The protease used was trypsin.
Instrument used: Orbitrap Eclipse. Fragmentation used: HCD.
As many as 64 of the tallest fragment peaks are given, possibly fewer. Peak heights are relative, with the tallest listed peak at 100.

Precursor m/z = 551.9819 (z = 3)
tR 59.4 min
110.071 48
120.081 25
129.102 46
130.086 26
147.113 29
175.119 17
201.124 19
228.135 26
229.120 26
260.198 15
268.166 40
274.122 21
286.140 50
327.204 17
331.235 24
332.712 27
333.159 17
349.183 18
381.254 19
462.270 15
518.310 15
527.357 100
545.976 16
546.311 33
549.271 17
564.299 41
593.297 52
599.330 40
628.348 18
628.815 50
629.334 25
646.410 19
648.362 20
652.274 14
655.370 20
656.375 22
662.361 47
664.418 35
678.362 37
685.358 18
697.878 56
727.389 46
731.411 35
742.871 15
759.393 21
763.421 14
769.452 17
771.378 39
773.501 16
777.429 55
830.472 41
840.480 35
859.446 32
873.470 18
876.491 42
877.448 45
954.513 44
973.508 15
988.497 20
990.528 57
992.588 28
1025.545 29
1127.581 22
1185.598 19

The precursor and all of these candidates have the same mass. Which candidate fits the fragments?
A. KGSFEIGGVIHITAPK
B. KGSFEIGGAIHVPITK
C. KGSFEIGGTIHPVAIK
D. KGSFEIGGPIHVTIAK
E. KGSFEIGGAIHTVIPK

KGSFEIGGTIHPVAIK (C). How many b and y ions does each candidate match? 5 for A, 5 for B, 15 for C, 6 for D and 5 for E.

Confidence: almost certain
Marked peaks: 527.357 = y5 | 990.528 = b10 | 697.878 = b14²⁺ | 110.071 = imm(H) | 662.361 = b6 | 129.102 = y1-H2O | 877.448 = b9 | 564.299 = b11²⁺ | 268.166 = internal-PVA | 664.418 = y6 | 546.311 = precursor-NH3³⁺ | 859.446 = b9-H2O | 147.113 = y1 | 992.588 = y10 | 332.712 = y6²⁺ | 130.086 = y1-NH3 | 228.135 = internal-IGG | 120.081 = imm(F) | 331.235 = y3 | 1127.581 = b11 | 381.254 = internal-PVAI | 549.271 = b5 | 545.976 = precursor-H2O³⁺ | 260.198 = y2 | 973.508 = b10-NH3 | 763.421 = y15²⁺
Likely interfering peptide: IGDLAC(cam)ANIQHLSSR, charge 3, m/z 552.28; its peaks: 175.119 = y1 | 286.140 = b3 | 349.183 = y3 | 462.270 = y4 | 599.330 = y5 | 727.389 = y6 | 954.513 = y8